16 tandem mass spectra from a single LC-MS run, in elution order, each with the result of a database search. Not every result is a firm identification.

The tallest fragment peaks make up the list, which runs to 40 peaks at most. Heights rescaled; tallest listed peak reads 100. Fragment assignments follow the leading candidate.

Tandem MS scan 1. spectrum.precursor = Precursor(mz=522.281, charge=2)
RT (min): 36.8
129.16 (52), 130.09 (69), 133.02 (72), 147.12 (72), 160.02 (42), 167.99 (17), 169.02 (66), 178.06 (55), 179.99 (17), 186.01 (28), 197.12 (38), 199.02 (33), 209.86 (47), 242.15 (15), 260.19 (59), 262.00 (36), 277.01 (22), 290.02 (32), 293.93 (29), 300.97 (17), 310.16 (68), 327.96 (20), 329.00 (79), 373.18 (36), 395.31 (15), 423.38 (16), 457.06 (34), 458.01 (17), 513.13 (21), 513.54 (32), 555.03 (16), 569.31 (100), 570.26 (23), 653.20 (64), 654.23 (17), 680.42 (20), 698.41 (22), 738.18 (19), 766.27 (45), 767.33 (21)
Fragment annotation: none made
Peptide call: none found

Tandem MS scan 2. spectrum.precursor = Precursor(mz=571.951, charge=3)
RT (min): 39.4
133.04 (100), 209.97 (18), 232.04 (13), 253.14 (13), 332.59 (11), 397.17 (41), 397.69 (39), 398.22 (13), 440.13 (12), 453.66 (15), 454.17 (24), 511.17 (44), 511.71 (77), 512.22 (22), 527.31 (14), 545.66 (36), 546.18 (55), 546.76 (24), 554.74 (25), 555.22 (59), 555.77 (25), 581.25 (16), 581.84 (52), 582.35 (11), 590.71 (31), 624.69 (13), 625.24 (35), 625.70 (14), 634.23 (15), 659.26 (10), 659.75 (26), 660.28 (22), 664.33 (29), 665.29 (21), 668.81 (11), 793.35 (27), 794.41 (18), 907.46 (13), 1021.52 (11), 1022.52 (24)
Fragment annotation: 133.04 y1 +N, 232.04 y2 +V, 440.13 b3 +[Carbamidomethyl]-IRI, 527.31 b4 +S, 664.33 b5 +H, 332.59 b5^2, 793.35 b6 +E, 397.17 b6^2, 454.17 b7^2 +L, 1021.52 b8 +D, 511.71 b8^2, 555.22 b9^2 +S, 590.71 b10^2 +A, 634.23 b11^2 +S, 545.66 b9-H2O^2, 581.25 b10-H2O^2, 668.81 b12-NH3^2 or b12-H2O^2, 794.41 b6 13C
Peptide call: [Carbamidomethyl]-IRISHELDSASSEVN [0.60]; else IRISH[Carbamidomethyl]ELDSASSEVN [0.10]
Localization is not certain.

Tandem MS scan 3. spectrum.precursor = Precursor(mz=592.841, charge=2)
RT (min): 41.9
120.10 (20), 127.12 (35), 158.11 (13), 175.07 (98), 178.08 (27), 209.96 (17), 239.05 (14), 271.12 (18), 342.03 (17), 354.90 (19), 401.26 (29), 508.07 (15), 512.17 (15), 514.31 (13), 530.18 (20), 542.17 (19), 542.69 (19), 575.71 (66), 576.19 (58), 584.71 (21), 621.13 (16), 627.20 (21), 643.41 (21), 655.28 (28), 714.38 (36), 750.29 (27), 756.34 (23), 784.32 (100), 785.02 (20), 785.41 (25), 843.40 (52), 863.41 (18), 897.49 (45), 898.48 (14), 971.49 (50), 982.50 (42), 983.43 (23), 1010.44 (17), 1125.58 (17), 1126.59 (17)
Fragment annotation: 175.07 y1 +R, 401.26 y3 +LI, 530.18 y4 +E, 643.41 y5 +L, 714.38 y6 +A, 843.40 y7 +E, 971.49 y8 +Q, 342.03 b2 +[Carbamidomethyl]-RQ, 542.17 b4 +EA, 655.28 b5 +L, 784.32 b6 +E, 897.49 b7 +L, 1010.44 b8 +I, 158.11 y1-NH3, 271.12 y2-NH3, 512.17 y4-H2O, 756.34 a6, 898.48 b7 13C
Peptide call: [Carbamidomethyl]-RQEALELIR [0.70]

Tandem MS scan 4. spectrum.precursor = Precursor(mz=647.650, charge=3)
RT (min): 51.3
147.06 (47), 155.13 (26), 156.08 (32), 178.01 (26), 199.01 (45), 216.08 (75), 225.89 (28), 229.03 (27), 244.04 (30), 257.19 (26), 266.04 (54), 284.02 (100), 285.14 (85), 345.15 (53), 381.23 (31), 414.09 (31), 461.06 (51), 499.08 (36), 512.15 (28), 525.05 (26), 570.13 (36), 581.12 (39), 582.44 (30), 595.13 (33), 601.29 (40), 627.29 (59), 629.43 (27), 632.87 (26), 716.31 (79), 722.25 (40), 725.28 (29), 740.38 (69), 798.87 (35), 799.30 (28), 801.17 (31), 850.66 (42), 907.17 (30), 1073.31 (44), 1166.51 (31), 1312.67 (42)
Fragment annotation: 147.06 y1 +K, 284.02 y2 +H, 512.15 y4 +LD, 627.29 y5 +D, 740.38 y6 +L, 1312.67 y11, 725.28 y12^2 +H, 798.87 y13^2 +F, 216.08 b2 +SQ, 345.15 b3 +E, 629.43 b5 +FH, 716.31 b6 +S, 1073.31 b9 +LED, 601.29 b10^2 +K, 199.01 b2-NH3
Peptide call: SQEFHSLEDKLDLDHK [0.99]

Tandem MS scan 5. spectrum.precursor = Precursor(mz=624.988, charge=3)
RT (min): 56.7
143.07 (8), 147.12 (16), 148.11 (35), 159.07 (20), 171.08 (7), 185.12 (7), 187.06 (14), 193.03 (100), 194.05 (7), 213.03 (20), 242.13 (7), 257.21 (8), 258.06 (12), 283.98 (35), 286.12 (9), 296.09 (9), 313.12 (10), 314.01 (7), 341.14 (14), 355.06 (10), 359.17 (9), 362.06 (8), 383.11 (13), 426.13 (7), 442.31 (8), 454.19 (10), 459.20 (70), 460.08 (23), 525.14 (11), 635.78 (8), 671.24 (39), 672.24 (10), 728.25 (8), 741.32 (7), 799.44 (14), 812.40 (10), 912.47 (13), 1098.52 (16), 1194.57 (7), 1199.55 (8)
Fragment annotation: 147.12 y1 +K, 362.06 y3 +SQ, 459.20 y4 +P, 671.24 y6 +PD, 799.44 y7 +K, 912.47 y8 +L, 1098.52 y9 +W, 1199.55 y10 +T, 635.78 y11^2 +A, 257.21 y2-H2O, 258.06 y2-NH3, 442.31 y4-NH3, 193.03 a1, 159.07 immonium W, 460.08 y4 13C, 672.24 y6 13C
Peptide call: [Carbamidomethyl]-YPDAVATWLKPDPSQK [0.70]

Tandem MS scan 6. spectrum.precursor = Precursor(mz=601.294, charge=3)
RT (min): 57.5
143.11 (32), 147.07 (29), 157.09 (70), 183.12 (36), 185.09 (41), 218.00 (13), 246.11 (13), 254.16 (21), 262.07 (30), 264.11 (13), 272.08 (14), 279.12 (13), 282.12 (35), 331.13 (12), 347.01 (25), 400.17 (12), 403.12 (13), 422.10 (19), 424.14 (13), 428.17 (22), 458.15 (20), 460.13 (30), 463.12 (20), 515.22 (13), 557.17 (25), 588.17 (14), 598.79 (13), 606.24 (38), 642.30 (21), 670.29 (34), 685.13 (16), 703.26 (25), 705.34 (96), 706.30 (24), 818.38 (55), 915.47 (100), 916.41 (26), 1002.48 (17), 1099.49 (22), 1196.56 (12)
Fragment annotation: none made
Peptide call: none found

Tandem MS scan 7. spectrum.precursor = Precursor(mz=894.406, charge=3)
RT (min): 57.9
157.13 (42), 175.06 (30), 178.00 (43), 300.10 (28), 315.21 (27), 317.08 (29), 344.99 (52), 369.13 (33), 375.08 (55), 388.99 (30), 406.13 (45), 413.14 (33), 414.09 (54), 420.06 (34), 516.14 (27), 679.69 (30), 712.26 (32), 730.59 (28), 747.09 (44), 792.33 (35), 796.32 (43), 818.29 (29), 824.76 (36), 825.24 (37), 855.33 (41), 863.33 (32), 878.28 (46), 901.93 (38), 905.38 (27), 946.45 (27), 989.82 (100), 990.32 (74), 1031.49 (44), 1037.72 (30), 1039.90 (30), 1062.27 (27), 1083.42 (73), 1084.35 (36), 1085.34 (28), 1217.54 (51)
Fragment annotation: 175.06 y1 +R, 375.08 y3 +AE, 747.09 y6 +QEN[Deamidated], 818.29 y7 +A, 946.45 y8 +Q, 1083.42 y9 +H, 796.32 y14^2, 825.24 y15^2 +G, 905.38 y16^2 +C[Carbamidomethyl], 989.82 y18^2 +GL, 1039.90 y19^2 +V, 344.99 b3 +LAC[Carbamidomethyl], 855.33 b8-H2O, 317.08 a3, 1062.27 a10, 157.13 a2 or y1-H2O, 1084.35 y9 13C
Peptide call: LAC[Carbamidomethyl]C[Carbamidomethyl]VVGLC[Carbamidomethyl]GPGPWAHQAQEN[Deamidated]AER [0.85]; else LAC[Carbamidomethyl]C[Carbamidomethyl]VVGLC[Carbamidomethyl]GPGPWAHQAQ[Deamidated]ENAER [0.10]
Localization is not certain.

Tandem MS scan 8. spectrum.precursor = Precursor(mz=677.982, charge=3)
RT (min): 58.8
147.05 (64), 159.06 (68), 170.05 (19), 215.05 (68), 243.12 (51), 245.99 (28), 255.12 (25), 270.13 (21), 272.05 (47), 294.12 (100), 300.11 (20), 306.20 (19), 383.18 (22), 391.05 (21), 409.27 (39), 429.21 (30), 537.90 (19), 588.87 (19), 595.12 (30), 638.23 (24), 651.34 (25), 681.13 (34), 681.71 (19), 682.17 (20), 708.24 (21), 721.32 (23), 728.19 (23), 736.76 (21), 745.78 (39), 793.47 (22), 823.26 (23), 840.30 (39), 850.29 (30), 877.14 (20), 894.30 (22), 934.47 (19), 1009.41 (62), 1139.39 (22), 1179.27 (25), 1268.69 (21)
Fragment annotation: 147.05 y1 +K, 294.12 y2 +F, 409.27 y3 +D, 595.12 y4 +E[Carbamidomethyl], 708.24 y5 +I, 823.26 y6 +D, 894.30 y7 +A, 1009.41 y8 +D, 638.23 y10^2 +HQ, 681.13 y11^2 +S, 745.78 y12^2 +E, 243.12 b2 +IE, 429.21 b3 +W, 391.05 y3-H2O, 736.76 y12-H2O^2, 793.47 y13-H2O^2, 934.47 b15-H2O^2, 215.05 a2, 159.06 immonium W
Peptide call: IEWLESHQDADIE[Carbamidomethyl]DFK [0.40]; else IEWLESHQDAD[Carbamidomethyl]IEDFK [0.35]
Localization is not certain.

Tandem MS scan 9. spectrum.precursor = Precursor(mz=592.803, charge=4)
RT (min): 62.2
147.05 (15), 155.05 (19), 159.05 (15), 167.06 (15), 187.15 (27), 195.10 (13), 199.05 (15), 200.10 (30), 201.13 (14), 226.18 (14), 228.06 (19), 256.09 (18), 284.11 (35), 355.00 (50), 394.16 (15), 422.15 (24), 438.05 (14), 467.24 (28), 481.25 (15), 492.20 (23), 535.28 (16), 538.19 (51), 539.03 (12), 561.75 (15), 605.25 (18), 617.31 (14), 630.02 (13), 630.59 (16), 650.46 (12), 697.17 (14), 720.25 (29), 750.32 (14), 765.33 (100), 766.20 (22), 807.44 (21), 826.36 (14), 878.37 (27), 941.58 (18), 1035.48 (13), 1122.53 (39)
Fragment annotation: 147.05 y1 +K, 284.11 y2 +H, 355.00 y3 +A, 492.20 y4 +H, 605.25 y5 +L, 720.25 y6 +D, 807.44 y7 +S, 1035.48 y9 +DL, 1122.53 y10 +S, 561.75 y10^2, 697.17 y13^2 +GTL, 228.06 b2 +[Carbamidomethyl]-AV, 422.15 b4 +GH, 535.28 b5 +L, 765.33 b7 +DD, 878.37 b8 +L, 200.10 a2, 394.16 a4, 766.20 b7 13C
Peptide call: [Carbamidomethyl]-AVGHLDDLPGTLSDLSDLHAHK [0.60]; else AVGH[Carbamidomethyl]LDDLPGTLSDLSDLHAHK [0.10]
Localization is not certain.

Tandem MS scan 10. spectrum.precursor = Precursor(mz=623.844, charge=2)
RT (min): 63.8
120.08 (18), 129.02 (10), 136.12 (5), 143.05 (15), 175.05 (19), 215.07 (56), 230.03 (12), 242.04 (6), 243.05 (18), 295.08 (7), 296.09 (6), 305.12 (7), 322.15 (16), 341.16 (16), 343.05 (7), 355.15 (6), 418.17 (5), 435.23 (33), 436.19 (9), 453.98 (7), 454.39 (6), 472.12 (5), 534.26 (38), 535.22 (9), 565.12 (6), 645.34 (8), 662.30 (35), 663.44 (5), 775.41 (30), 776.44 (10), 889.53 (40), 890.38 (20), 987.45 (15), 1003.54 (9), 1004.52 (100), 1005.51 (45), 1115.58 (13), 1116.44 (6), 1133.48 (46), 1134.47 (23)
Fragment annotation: 175.05 y1 +R, 322.15 y2 +F, 435.23 y3 +L, 534.26 y4 +V, 662.30 y5 +Q, 775.41 y6 +L, 889.53 y7 +N, 1004.52 y8 +N[Deamidated], 1133.48 y9 +E, 243.05 b2 +IE, 472.12 b4 +N[Deamidated]N, 305.12 y2-NH3, 418.17 y3-NH3, 645.34 y5-NH3, 987.45 y8-NH3, 1115.58 y9-H2O, 341.16 b3-NH3, 453.98 b4-H2O, 215.07 a2, 120.08 immonium F, 436.19 y3 13C, 535.22 y4 13C, 663.44 y5 13C, 776.44 y6 13C, 890.38 y7 13C, 1005.51 y8 13C, 1134.47 y9 13C
Peptide call: IEN[Deamidated]NLQVLFR [0.75]; else IENN[Deamidated]LQVLFR [0.20]
Localization is not certain.

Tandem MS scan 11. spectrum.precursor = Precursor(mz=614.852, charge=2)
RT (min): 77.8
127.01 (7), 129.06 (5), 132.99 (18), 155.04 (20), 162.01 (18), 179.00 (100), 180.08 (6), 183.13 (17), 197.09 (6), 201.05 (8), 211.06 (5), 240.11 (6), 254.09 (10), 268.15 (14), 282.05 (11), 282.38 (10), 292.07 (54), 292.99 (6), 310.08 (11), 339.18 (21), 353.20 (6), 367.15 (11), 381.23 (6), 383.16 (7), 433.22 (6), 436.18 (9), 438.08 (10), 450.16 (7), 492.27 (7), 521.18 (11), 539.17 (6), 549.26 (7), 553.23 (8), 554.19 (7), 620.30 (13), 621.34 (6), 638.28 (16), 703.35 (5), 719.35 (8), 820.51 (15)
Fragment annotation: 179.00 y1 +C[Carbamidomethyl], 292.07 y2 +L, 492.27 y4 +TV, 155.04 b2 +GP, 268.15 b3 +I, 367.15 b4 +V, 438.08 b5 +A, 539.17 b6 +T, 638.28 b7 +V, 162.01 y1-NH3, 521.18 b6-H2O, 620.30 b7-H2O, 719.35 b8-H2O, 820.51 b9-H2O, 127.01 a2, 240.11 a3, 339.18 a4
Peptide call: GPIVATVVTVLC[Carbamidomethyl] [0.99]

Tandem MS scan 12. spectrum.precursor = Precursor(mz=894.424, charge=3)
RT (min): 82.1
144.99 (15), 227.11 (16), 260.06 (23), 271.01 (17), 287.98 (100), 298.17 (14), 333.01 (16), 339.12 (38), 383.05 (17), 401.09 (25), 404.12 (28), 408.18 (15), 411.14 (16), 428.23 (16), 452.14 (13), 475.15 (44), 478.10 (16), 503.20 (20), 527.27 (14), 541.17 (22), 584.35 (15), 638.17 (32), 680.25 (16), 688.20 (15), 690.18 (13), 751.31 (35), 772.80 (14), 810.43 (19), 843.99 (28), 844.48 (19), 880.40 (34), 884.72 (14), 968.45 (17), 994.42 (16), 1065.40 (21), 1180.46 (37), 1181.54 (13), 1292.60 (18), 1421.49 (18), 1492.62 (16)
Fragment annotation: 333.01 y3 +GEK, 404.12 y4 +A, 475.15 y5 +A, 638.17 y6 +Y, 751.31 y7 +L, 994.42 y9 +QD, 1065.40 y10 +A, 1180.46 y11 +D, 1421.49 y13 +LQ, 1492.62 y14 +A, 880.40 y17^2 +PGL, 287.98 b2 +[Carbamidomethyl]-DD, 401.09 b3 +L, 844.48 b16^2, 271.01 b2-NH3, 383.05 b3-H2O, 690.18 b6-H2O, 144.99 a1, 260.06 a2, 680.25 a6, 1181.54 y11 13C
Peptide call: [Carbamidomethyl]-DDLSGYVDPGLALQDAQDLYAAGEK [0.35]; else DD[Carbamidomethyl]LSGYVDPGLALQDAQDLYAAGEK [0.20]; else D[Carbamidomethyl]DLSGYVDPGLALQDAQDLYAAGEK [0.20]
Localization is not certain.

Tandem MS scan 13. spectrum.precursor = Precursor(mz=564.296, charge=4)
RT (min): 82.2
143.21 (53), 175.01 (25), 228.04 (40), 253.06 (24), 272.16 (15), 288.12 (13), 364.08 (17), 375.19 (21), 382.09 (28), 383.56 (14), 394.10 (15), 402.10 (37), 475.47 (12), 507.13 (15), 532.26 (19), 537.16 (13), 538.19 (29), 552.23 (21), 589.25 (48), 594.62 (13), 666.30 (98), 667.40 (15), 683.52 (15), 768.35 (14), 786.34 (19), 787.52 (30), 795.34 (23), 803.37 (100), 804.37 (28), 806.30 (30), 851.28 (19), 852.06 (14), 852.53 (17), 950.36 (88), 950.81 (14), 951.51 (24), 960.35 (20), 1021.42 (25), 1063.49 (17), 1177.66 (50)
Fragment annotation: 175.01 y1 +R, 288.12 y2 +I, 375.19 y3 +S, 538.19 y4 +Y, 666.30 y5 +Q, 803.37 y6 +H, 402.10 y6^2, 950.36 y7 +F, 1063.49 y8 +I, 532.26 y8^2, 1177.66 y9 +N, 589.25 y9^2, 552.23 b4, 851.28 b7 +LEG, 143.21 a1, 272.16 a2, 795.34 y13^2 or b13^2, 667.40 y5 13C, 804.37 y6 13C
Peptide call: [Carbamidomethyl]-LEDHLEGIINIFHQYSIR [0.35]; else LEDH[Carbamidomethyl]LEGIINIFHQYSIR [0.25]; else LED[Carbamidomethyl]HLEGIINIFHQYSIR [0.05]; else LE[Carbamidomethyl]DHLEGIINIFHQYSIR [0.05]
Localization is not certain.

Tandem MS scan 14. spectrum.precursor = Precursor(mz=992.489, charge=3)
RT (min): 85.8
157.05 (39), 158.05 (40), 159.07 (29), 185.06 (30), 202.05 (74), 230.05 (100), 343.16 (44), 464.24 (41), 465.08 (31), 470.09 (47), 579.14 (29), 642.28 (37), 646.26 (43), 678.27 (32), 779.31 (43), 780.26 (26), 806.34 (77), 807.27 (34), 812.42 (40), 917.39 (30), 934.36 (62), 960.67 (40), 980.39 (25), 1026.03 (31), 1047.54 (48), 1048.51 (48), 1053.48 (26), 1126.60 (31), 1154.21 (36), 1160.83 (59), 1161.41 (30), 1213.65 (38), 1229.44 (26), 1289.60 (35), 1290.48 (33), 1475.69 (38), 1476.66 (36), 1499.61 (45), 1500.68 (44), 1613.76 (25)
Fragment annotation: 779.31 y6, 1126.60 y9 +FTV, 1213.65 y10 +S, 1499.61 y13 +TAN, 230.05 b2 +[Carbamidomethyl]-TA, 1161.41 b11, 157.05 y1-H2O, 158.05 y1-NH3, 202.05 a2, 343.16 y3 or b3, 642.28 b6 or y5, 780.26 y6 13C, 1500.68 y13 13C
Peptide call: [Carbamidomethyl]-TALDSPSGIDFSDITANSFTVHWIAPR [0.35]

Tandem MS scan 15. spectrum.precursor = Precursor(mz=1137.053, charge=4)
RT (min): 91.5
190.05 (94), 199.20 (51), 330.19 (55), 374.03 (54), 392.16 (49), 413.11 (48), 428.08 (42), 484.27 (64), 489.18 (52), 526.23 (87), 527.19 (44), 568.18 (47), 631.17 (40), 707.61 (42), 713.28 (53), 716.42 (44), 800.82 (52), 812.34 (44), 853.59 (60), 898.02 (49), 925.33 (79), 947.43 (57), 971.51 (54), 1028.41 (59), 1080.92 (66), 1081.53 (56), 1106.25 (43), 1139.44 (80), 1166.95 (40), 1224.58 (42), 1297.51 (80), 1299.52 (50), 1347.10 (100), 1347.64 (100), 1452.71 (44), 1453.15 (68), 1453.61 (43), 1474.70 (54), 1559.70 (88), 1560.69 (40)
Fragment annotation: 484.27 y4, 925.33 y8, 1139.44 y10 +VD, 1559.70 y13 +SWF, 330.19 b3 +DTL, 631.17 b6 +TIS, 800.82 b15^2, 413.11 b4-H2O, 526.23 b5-H2O, 1560.69 y13 13C
Peptide call: DTLTISGKPEVTC[Carbamidomethyl]VVVDVGQDD[Carbamidomethyl]PEVQFSWFVDNVEVHTAR [0.10]; else DTLTISGKPEVTC[Carbamidomethyl]VVVD[Carbamidomethyl]VGQDDPEVQFSWFVDNVEVHTAR [0.05]; else DTLTISGKPEVTC[Carbamidomethyl]VVVDVGQD[Carbamidomethyl]DPEVQFSWFVDNVEVHTAR [0.05]; else DTLTISGKPE[Carbamidomethyl]VTC[Carbamidomethyl]VVVDVGQDDPEVQFSWFVDNVEVHTAR [0.05]
Localization is not certain.

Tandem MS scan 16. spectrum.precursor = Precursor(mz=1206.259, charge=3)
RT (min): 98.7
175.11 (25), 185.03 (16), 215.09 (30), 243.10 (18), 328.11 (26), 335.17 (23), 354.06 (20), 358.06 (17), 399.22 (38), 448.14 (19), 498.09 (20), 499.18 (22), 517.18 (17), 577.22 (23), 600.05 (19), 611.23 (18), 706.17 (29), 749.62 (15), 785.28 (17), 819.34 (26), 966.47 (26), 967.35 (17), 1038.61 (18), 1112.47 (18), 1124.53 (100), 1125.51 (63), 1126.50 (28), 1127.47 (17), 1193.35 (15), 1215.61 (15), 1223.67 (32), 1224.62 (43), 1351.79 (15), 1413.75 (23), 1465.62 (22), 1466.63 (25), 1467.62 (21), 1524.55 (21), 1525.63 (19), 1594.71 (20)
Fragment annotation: 175.11 y1 +R, 335.17 y2 +C[Carbamidomethyl], 448.14 y3 +I, 577.22 y4 +E, 706.17 y5 +E, 819.34 y6 +L, 966.47 y7 +F, 1124.53 y9 +SA, 1223.67 y10 +V, 1351.79 y11 +Q, 1465.62 y12 +N, 1594.71 y13 +E, 215.09 b2 +DV, 328.11 b3 +L, 399.22 b4 +A, 611.23 b6 +VI, 1038.61 a10 or y18-NH3^2, 967.35 y7 13C, 1125.51 y9 13C, 1466.63 y12 13C
Peptide call: DVLAVIEKPTGSE[Carbamidomethyl]QPAGC[Carbamidomethyl]LENQVSAFLEEIC[Carbamidomethyl]R [0.20]; else DVLAVIE[Carbamidomethyl]KPTGSEQPAGC[Carbamidomethyl]LENQVSAFLEEIC[Carbamidomethyl]R [0.20]; else DVLAVIEK[Carbamidomethyl]PTGSEQPAGC[Carbamidomethyl]LENQVSAFLEEIC[Carbamidomethyl]R [0.20]; else DVLAVIEKPTGSEQPAGC[Carbamidomethyl]LE[Carbamidomethyl]NQVSAFLEEIC[Carbamidomethyl]R [0.05]
Localization is not certain.

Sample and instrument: enzyme=trypsin. The fragments were produced by HCD. Low-resolution MS/MS; allow 0.5 m/z on fragment masses.